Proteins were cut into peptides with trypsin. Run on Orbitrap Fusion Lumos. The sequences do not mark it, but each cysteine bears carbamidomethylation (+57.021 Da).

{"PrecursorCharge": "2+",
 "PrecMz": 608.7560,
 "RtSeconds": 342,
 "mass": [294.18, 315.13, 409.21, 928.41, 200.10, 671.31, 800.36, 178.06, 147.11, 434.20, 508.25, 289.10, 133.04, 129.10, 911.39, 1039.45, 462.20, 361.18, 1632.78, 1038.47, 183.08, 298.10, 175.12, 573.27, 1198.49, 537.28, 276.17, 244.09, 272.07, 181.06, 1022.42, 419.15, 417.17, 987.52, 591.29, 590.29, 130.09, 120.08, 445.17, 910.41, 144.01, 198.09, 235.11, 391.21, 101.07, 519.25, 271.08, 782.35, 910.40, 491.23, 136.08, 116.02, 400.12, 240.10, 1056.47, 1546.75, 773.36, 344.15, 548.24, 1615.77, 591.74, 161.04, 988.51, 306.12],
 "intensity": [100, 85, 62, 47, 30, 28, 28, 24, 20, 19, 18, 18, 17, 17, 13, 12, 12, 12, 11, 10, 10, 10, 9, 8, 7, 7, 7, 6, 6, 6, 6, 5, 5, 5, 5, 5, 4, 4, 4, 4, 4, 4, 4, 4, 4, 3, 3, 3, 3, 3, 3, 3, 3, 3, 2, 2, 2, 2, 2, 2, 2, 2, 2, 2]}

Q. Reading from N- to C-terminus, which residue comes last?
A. Arginine, written R.

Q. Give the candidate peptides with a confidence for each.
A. CQQEYFGER [0.99]

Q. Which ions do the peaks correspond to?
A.
  175.12 y1
  361.18 y3
  508.25 y4
  671.31 y5
  800.36 y6
  928.41 y7
  1056.47 y8
  289.10 b2
  344.15 y3-NH3
  491.23 y4-NH3
  782.35 y6-H2O
  910.41 y7-H2O
  911.39 y7-NH3
  1038.47 y8-H2O
  1039.45 y8-NH3
  271.08 b2-H2O
  272.07 b2-NH3
  400.12 b3-NH3
  133.04 a1
  101.07 immonium Q
  120.08 immonium F
  136.08 immonium Y

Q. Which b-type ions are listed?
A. b2.

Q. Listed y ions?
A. y1, y3, y4, y5, y6, y7 and y8.

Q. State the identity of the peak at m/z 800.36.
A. m/z 800.36 is labelled y6, which refers to the last 6 residues (EYFGER), charge 1+.